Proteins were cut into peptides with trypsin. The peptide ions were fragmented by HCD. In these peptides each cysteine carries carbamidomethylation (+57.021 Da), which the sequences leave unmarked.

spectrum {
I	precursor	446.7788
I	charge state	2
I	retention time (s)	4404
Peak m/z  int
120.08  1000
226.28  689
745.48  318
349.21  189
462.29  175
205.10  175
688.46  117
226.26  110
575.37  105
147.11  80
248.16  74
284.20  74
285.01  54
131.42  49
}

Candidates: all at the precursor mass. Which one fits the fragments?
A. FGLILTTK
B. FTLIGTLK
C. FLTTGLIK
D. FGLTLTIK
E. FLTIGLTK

A fits best.

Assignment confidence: high
Assignments: {"120.08": "imm. F", "147.11": "y1", "205.10": "b2", "248.16": "y2", "284.20": "internal GLI", "349.21": "y3", "462.29": "y4", "575.37": "y5", "688.46": "y6", "745.48": "y7"}